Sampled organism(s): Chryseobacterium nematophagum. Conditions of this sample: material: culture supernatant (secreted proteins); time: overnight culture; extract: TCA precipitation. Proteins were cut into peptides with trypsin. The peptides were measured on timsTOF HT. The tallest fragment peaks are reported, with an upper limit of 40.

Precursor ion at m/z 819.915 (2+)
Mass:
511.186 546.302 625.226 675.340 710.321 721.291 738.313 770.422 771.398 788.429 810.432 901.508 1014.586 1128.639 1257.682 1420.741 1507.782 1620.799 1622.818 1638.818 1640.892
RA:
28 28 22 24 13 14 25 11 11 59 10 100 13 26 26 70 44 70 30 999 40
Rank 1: MSYENILLERENK (99%)
PTMs: none; Chemical formula: C70H115N19O24S; Theoretical neutral mass: 1637.8083 Da; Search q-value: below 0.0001; Order not shown by the fragments: R10-K13
Interpreted peaks:
511.186  b4
546.302  y4
625.226  b5
675.340  y5
710.321  a6
721.291  b6-NH3
738.313  b6
770.422  y6-H2O
771.398  y6-NH3
788.429  y6
901.508  y7
1014.586  y8
1128.639  y9
1257.682  y10
1420.741  y11
1507.782  y12
1638.818  p